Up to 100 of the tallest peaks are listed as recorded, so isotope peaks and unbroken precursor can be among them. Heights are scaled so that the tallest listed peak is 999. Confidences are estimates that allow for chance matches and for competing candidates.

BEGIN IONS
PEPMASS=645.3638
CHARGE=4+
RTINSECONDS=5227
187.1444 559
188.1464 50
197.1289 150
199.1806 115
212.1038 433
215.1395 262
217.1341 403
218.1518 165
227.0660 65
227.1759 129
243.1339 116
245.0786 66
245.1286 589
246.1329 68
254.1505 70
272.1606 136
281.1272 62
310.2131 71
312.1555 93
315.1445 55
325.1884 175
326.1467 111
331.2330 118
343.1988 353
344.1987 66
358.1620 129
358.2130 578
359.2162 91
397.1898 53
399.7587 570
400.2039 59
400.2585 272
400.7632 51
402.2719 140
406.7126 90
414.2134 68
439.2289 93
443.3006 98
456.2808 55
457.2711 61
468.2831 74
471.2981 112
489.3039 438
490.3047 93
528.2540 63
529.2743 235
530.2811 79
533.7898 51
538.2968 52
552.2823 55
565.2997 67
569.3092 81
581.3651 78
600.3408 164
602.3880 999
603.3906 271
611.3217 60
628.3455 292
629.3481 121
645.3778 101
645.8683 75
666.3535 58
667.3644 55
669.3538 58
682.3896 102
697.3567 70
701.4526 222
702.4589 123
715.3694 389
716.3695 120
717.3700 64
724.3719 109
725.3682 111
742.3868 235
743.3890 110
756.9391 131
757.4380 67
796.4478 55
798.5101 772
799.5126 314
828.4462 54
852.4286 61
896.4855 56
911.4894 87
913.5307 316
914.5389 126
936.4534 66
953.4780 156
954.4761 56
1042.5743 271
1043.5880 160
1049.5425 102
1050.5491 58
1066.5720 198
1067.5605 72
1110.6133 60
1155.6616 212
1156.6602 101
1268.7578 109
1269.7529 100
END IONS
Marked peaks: a2 187.14, a2 13C 188.15, b2-18 197.13, int. LL-28 199.18, int. NP 212.10, b2 215.14, int. PF-28 217.13, y2 218.15, int. ED-18 227.07, int. LL 227.18, int. LE 243.13, int. ED 245.08, int. PF 245.13, int. PF 13C 246.13, int. LSA-18 254.15, int. LSA 272.16, int. PVL 310.21, int. DPV 312.16, int. QW 315.14, b3-18 325.19, int. NPN 326.15, y3 331.23, b3 343.20, b3 13C 344.20, int. LED 358.16, int. LPF 358.21, int. LPF 13C 359.22, y8^2+ 399.76, y8^2+ 13C 400.26, y8^2+ 13C2 400.76, y4 402.27, int. QWV 414.21, int. NPNL 439.23, y9^2+ 457.27, int. PVLSA 468.28, y5-18 471.30, y5 489.30, y5 13C 490.30, int. QWVN 528.25, b4 529.27, b4 13C 530.28, int. PNLPF 569.31, int. PVLSAI 581.37, int. PFLLE 600.34, y6 602.39, y6 13C 603.39, b5-17 611.32, b5 628.35, b5 13C 629.35, int. PNLPFL 682.39, y7 701.45, y7 13C 702.46, int. PFLLED 715.37, int. PFLLED 13C 716.37, int. PFLLED 13C2 717.37, b6-18 724.37, b6-17 725.37, b6 742.39, b6 13C 743.39, y14^2+ 756.94, y14^2+ 13C 757.44, y8 798.51, y8 13C 799.51, y9 913.53, y9 13C 914.54, b8-17 936.45, b8 953.48, b8 13C 954.48, y10 1042.57, b9-17 1049.54, b9-17 13C 1050.55, b9 1066.57, y11 1155.66, y11 13C 1156.66, y12 1268.76, y12 13C 1269.75
Best hit: TLQWVNPNLPFLLEDPVLSAIAK - firm
Chemical formula: C122H192N28O33; Calculated mass: 2577.4207 Da; Precursor error: +2.1 ppm

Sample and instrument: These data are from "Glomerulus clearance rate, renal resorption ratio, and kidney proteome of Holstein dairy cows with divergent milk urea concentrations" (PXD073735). Origin (species): Bos taurus. Protein cleavage by trypsin. Acquisition was done on Q Exactive HF.